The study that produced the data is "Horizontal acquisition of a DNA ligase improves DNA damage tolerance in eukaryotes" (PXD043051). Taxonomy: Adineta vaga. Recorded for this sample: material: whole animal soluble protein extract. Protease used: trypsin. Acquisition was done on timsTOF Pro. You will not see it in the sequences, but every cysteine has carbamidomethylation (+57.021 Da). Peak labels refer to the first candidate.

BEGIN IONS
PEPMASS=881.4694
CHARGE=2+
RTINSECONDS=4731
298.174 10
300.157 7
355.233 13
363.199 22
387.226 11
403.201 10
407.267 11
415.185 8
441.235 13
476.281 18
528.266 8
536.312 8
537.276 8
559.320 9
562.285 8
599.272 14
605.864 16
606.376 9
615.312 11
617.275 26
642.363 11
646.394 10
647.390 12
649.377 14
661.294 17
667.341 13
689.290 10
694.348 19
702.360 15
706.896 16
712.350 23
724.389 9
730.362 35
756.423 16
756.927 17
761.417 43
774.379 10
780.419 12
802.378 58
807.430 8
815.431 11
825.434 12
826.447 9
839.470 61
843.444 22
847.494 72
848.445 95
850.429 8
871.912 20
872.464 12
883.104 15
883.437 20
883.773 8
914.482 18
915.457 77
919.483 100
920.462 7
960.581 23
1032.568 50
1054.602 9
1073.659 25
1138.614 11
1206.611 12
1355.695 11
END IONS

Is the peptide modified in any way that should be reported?
Yes, the peptide has deamidation on N11.

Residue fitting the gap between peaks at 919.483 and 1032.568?
That is a gap of 113.085, so it matches leucine or isoleucine (L/I) (residue mass 113.084).

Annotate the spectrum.
298.174 [b3-H2O]; 300.157 [int LAD]; 363.199 [y3]; 387.226 [b4]; 415.185 [int LADD]; 476.281 [y4]; 599.272 [b6-H2O]; 617.275 [b6]; 646.394 [y6]; 712.350 [b7-H2O]; 730.362 [b7]; 761.417 [y7]; 780.419 [y15++]; 825.434 [b8-H2O]; 843.444 [b8]; 848.445 [y8]; 872.464 [precursor-H2O++]; 914.482 [b9]; 919.483 [y9]; 1032.568 [y10]

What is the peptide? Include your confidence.
TTLADDLLASN[Deamidated]GIISTR
Estimated probability: 98%
Alternative assignments: -

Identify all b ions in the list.
b4, b6, b7, b8 and b9.

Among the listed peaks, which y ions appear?
y3, y4, y6, y7, y8, y9, y10 and y15.

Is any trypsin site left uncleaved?
Missed cleavages: none.

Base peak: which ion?
That's y9 at m/z 919.483, in other words the last 9 residues (ASNGIISTR), charge 1+.